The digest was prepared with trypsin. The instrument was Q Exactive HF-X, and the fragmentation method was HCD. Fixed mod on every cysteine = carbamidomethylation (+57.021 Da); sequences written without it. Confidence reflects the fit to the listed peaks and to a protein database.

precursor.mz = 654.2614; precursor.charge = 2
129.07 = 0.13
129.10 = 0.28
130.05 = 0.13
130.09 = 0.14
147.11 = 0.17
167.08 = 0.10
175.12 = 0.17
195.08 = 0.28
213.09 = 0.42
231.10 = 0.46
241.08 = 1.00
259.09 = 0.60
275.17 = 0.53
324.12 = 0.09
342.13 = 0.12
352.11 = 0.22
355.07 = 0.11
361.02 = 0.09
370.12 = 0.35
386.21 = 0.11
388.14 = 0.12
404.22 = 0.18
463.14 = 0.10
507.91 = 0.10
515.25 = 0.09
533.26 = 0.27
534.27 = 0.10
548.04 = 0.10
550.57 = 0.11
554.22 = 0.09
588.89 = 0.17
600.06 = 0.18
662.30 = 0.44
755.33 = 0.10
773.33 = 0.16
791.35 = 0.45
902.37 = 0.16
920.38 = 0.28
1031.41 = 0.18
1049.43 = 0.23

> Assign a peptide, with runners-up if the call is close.
1. EEEEEEEGAEK 99%

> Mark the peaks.
- 147.11: y1
- 404.22: y4
- 533.26: y5
- 662.30: y6
- 791.35: y7
- 920.38: y8
- 1049.43: y9
- 259.09: b2
- 388.14: b3
- 129.10: y1-H2O
- 130.09: y1-NH3
- 386.21: y4-H2O
- 515.25: y5-H2O
- 773.33: y7-H2O
- 902.37: y8-H2O
- 1031.41: y9-H2O
- 241.08: b2-H2O
- 370.12: b3-H2O
- 231.10: a2
- 129.07: internal GA

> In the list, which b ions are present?
b2 and b3.

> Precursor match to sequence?
Theoretical m/z = 654.2597, thus error = +2.6 ppm.

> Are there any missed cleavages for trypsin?
Zero.